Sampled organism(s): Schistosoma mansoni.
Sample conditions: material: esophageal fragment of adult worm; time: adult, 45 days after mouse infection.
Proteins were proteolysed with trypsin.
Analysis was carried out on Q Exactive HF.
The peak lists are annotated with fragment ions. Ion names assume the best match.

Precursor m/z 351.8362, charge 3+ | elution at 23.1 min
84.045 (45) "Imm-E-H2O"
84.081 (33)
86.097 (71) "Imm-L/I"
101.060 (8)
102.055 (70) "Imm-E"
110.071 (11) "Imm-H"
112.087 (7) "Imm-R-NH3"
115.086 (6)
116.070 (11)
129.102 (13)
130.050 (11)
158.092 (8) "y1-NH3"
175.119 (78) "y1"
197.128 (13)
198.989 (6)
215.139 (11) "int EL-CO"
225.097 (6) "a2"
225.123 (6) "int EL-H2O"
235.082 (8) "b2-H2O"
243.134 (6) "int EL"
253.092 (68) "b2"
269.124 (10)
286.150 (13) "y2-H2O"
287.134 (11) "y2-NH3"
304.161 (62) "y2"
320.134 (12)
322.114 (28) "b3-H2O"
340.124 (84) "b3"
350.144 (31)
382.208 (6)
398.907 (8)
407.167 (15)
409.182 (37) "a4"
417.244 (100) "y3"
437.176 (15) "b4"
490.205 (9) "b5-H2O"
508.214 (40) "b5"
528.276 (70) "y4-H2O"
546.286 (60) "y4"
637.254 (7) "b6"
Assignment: DHSPAELER 0.99
Calculated mass: 1052.4887 Da
Error: -1.8 ppm
Explained intensity: 84%
Bonds covered: 7 of 8
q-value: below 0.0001